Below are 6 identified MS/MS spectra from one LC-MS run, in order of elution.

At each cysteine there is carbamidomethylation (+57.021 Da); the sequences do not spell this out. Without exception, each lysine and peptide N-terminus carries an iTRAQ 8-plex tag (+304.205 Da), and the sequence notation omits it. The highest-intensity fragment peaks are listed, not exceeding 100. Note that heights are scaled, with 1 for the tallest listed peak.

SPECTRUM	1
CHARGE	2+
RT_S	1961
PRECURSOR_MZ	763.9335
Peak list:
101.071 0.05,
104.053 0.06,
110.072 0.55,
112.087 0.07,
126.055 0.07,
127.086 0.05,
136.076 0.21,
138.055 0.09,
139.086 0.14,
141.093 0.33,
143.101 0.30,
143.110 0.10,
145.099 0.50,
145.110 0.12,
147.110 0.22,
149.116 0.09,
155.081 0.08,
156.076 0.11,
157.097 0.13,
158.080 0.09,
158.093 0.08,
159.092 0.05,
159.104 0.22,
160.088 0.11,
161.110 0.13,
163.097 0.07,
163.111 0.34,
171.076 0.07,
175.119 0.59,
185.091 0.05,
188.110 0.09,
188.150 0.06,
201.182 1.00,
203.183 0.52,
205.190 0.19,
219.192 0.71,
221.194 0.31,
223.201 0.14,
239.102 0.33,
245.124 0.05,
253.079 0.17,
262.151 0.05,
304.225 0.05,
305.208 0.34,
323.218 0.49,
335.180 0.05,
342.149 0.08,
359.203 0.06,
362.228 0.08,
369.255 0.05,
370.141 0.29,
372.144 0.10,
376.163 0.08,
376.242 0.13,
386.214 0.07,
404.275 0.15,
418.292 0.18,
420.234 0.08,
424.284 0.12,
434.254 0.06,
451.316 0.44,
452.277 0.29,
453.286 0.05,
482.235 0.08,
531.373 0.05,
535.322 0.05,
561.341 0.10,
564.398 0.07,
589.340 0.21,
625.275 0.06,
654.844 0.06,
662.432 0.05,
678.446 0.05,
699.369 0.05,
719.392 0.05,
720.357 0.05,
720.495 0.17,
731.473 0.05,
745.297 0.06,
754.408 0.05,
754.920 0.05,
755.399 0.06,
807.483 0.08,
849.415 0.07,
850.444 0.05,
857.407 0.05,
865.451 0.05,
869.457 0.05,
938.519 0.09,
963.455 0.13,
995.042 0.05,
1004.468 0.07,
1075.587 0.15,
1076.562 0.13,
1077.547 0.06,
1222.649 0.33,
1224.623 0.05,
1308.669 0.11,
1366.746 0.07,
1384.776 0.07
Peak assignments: y1 +K 451.316, y2 +I 564.398, y3 +N 678.446, y4 +E 807.483, y5 +M 938.519, y6 +H 1075.587, b1 +F 452.277, b2 +H 589.340, b4 +ME 849.415, b5 +N 963.455, b5^2+ 482.235, b6 +I 1076.562, a1 424.284, a2 561.341, parent-H2O^2+ 754.920, M immonium 104.053, H immonium 110.072, tag ion 305.208
Proposed peptides:
* FHMENIK [very strong]
Molecular formula: C55[13C]14H111N17[15N]2O17S
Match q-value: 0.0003
Organism: Penaeus vannamei

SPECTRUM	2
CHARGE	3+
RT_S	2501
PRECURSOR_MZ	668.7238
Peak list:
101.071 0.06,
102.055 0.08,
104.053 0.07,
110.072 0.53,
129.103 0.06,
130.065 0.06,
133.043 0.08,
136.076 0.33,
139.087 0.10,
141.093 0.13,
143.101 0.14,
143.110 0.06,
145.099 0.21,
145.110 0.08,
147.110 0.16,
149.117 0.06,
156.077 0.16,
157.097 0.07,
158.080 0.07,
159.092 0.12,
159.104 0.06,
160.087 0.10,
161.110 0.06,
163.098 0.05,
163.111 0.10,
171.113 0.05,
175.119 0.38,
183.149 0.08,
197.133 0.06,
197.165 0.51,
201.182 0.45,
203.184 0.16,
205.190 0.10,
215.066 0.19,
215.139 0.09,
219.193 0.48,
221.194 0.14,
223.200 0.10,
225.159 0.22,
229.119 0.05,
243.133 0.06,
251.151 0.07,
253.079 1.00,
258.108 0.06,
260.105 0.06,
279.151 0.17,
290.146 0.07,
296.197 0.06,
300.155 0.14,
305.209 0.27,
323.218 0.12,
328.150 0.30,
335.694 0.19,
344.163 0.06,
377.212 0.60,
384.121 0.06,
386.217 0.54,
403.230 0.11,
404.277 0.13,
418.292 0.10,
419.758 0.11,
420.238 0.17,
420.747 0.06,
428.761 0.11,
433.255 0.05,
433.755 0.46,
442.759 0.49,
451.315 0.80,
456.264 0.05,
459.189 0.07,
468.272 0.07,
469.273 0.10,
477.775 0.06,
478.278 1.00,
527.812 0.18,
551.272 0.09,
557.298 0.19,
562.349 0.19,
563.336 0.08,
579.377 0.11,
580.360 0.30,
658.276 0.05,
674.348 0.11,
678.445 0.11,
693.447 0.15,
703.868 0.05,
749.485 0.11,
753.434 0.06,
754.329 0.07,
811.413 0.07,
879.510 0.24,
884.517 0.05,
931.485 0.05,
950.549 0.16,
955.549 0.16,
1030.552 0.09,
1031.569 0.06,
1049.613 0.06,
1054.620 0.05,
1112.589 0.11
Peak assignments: y1 +K 451.315, y2 +E 580.360, y3 +L 693.447, y5 +GE 879.510, y6 +A 950.549, y7 +V 1049.613, b1 +D 420.238, b2 +H 557.298, b2^2+ 279.151, b3^2+ +L 335.694, b4^2+ +T 386.217, b5 +L 884.517, b5^2+ 442.759, b6 +A 955.549, b6^2+ 478.278, b7 +V 1054.620, b7^2+ 527.812, b8^2+ +A 563.336, y2-H2O 562.349, y4-NH3^2+ 403.230, b4-H2O^2+ 377.212, b5-H2O^2+ 433.755, b6-H2O^2+ 469.273, AV internal 171.113, LT internal 215.139, EL internal 243.133, HL internal 251.151, AGE internal 258.108, GEL internal 300.155, E immonium 102.055, H immonium 110.072
Proposed peptides:
* DHLTLAVAGELEK [very strong]
Molecular formula: C75[13C]14H150N22[15N]2O27
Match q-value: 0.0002
Organism: Penaeus vannamei

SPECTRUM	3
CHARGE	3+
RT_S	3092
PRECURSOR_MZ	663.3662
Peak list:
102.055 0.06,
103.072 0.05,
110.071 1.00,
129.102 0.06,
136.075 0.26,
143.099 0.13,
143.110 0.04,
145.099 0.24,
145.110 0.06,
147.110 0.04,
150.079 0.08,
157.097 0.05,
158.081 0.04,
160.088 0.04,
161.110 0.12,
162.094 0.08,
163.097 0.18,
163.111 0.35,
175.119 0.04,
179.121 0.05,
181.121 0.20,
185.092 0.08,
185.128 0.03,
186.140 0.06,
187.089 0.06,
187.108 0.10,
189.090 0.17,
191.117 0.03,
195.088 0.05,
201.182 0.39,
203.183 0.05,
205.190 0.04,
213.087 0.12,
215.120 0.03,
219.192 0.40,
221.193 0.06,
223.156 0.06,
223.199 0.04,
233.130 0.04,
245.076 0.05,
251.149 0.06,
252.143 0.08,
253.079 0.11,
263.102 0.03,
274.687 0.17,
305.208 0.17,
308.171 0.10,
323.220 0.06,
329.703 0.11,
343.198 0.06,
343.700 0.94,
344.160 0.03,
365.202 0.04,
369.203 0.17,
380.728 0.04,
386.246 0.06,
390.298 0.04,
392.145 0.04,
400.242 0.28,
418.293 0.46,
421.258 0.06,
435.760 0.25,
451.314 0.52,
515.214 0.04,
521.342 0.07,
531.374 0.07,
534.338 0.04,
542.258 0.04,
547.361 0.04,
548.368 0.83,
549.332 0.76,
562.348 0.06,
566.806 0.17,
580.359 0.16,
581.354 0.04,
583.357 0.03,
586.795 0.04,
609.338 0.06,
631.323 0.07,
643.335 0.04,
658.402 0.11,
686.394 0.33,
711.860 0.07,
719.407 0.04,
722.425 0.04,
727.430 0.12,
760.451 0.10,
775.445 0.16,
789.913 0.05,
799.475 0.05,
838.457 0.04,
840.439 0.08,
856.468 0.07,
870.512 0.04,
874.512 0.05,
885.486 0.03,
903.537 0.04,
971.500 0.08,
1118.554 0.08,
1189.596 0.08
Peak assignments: y1 +K 451.314, y2 +E 580.359, y3 +F 727.430, y4 +E 856.468, y5 +D 971.500, y6 +F 1118.554, y7 +A 1189.596, b1 +L 418.293, b2 +M 549.332, b3 +H 686.394, b3^2+ 343.700, b4 +I 799.475, b4^2+ 400.242, b5 +A 870.512, b5^2+ 435.760, b7^2+ +FD 566.806, b8^2+ +E 631.323, y2-H2O 562.348, y4-H2O 838.457, y7-NH3^2+ 586.795, y8-NH3^2+ 643.335, y9-NH3^2+ 711.860, a1 390.298, a2 521.342, a3 658.402, IA internal 185.128, HI-CO internal 223.156, DE internal 245.076, HI internal 251.149, FD internal 263.102, FDE internal 392.145, E immonium 102.055, H immonium 110.071, tag ion 305.208
Proposed peptides:
* LMHIAFDEFEK [very strong]
Molecular formula: C78[13C]14H142N20[15N]2O24S
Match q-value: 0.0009
Organism: Penaeus vannamei

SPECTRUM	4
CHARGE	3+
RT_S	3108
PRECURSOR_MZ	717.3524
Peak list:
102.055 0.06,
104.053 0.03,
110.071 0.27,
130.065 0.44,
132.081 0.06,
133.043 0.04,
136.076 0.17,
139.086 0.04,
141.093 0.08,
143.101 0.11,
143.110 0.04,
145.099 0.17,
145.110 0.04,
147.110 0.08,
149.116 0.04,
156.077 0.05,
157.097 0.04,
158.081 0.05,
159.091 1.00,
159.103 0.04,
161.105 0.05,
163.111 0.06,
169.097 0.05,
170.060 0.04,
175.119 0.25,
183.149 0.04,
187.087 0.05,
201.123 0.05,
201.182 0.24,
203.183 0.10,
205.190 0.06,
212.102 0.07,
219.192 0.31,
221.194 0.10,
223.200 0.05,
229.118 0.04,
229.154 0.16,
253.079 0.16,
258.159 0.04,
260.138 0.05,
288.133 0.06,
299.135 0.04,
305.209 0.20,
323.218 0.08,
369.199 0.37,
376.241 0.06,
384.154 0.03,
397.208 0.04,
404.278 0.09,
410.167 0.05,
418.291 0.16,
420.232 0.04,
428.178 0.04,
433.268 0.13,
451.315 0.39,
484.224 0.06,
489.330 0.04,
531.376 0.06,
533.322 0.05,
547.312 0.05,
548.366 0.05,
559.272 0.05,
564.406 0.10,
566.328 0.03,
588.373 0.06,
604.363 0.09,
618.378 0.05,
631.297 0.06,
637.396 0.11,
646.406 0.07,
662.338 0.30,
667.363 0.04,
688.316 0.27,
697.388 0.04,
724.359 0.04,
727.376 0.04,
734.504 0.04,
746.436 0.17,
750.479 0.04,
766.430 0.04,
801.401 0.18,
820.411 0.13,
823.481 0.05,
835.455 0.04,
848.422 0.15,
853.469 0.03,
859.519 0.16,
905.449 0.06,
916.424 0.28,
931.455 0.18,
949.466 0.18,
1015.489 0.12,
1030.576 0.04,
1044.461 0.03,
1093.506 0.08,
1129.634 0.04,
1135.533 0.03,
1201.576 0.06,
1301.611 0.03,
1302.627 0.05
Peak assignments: y1 +R 175.119, y3 +GH 369.199, y4 +D 484.224, y5 +F 631.297, y6 +G 688.316, y7 +L 801.401, y8 +D 916.424, y9 +V 1015.489, y10 +W 1201.576, y11 +T 1302.627, b1 +Q 433.268, b2 +N 547.312, b3 +D 662.338, b4 +W 848.422, b5 +T 949.466, b6 +W 1135.533, b5-H2O 931.455, H immonium 110.071, W immonium 159.091
Proposed peptides:
* QNDWTWVDLGFDGHR [very strong]
Molecular formula: C90[13C]7H136N27[15N]O28
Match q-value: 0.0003
Organism: Penaeus vannamei

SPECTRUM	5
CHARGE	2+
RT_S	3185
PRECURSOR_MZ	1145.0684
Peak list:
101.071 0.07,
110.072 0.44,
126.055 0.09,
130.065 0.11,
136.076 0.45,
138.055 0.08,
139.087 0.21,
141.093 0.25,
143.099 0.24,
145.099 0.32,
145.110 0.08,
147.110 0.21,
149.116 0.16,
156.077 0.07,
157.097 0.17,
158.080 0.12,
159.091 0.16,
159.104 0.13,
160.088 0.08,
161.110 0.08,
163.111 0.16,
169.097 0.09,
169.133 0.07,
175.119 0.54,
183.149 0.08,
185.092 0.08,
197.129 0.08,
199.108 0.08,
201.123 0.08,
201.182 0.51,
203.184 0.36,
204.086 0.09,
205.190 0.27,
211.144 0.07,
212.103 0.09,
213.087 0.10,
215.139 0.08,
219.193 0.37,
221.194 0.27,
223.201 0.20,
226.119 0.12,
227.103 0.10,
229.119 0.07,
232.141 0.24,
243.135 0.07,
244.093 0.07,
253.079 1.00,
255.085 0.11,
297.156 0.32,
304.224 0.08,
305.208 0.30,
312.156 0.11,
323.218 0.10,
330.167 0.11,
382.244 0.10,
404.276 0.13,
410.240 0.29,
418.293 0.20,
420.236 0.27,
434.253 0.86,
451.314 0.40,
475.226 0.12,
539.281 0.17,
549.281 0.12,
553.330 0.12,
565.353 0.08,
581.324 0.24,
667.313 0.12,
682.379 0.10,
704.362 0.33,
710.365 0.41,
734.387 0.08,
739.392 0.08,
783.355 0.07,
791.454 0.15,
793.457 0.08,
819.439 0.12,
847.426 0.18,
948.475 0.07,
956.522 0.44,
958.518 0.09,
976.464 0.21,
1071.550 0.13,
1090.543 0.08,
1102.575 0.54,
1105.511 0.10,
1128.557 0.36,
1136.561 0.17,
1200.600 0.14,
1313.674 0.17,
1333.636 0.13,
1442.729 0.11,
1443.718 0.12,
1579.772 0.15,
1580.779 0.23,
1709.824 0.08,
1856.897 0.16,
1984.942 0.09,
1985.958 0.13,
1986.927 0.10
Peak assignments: y1 +R 175.119, y7 793.457, y8 +Y 956.522, y9 +D 1071.550, y10 +E 1200.600, y11 +I 1313.674, y12 +E 1442.729, y13 +H 1579.772, b1 +E 434.253, b2 +F 581.324, b3 +E 710.365, b4 +H 847.426, b5 +E 976.464, b8 +IED 1333.636, b8^2+ 667.313, b10-H2O^2+ 783.355, a2 553.330, a3 682.379, a5 948.475, parent-NH3^2+ 1136.561, H immonium 110.072, Y immonium 136.076, y13 isotope 1580.779
Proposed peptides:
* EFEHEIEDYSFATLVR [very strong]
Molecular formula: C97[13C]7H153N24[15N]O33
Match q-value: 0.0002
Organism: Penaeus vannamei

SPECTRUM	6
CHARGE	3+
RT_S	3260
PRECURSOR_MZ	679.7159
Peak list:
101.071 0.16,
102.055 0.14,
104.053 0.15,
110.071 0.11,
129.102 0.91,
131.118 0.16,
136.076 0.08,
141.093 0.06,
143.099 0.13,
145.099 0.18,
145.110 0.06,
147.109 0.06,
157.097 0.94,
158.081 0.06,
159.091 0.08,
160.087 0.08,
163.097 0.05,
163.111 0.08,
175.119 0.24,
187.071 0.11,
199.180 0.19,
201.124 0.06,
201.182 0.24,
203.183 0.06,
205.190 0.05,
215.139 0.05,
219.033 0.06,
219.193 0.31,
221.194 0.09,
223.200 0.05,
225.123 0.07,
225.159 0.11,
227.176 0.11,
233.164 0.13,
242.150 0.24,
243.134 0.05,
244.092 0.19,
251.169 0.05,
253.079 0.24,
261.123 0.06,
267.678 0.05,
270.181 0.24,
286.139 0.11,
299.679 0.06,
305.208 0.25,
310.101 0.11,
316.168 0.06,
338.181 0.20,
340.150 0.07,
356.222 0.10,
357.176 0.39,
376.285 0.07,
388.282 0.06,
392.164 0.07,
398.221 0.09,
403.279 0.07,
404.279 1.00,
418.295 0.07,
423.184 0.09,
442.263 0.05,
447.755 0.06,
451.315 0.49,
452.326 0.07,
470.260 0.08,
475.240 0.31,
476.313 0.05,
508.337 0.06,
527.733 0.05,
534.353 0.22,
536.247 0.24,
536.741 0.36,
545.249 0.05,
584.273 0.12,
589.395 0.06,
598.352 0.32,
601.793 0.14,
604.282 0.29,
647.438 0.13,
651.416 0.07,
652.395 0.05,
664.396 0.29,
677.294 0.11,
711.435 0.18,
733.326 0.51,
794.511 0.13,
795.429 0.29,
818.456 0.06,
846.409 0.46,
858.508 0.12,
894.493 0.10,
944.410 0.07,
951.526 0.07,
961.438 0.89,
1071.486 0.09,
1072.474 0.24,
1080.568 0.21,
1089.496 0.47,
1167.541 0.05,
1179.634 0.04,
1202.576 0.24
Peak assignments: y1 +K 451.315, y2 +M(+15.99) 598.352, y2^2+ 299.679, y3 +I 711.435, y3^2+ 356.222, y4 +F 858.508, b1 +V 404.279, b3 +PY 664.396, b4 +M 795.429, b5 +V 894.493, b6 +G 951.526, b7 +E 1080.568, b8 +V 1179.634, y2-CH4SO 534.353, y2-CH4SO^2+ 267.678, y3-CH4SO 647.438, a1 376.285, VGE internal 286.139, PYM internal 392.164, PYMVGE internal 677.294, E immonium 102.055, M immonium 104.053, Y immonium 136.076
Proposed peptides:
* VPYMVGEVFIM(+15.99)K [very strong]
Molecular formula: C81[13C]14H153N19[15N]2O23S2
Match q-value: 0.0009
Organism: Penaeus vannamei

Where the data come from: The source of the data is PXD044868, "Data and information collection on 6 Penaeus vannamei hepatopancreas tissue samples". Sample: Penaeus vannamei. Sample conditions: material: hepatopancreas; treatment: white spot syndrome virus infection; time: 12 h post infection. The peptides result from digestion with trypsin. The instrument in this experiment was Q Exactive HF.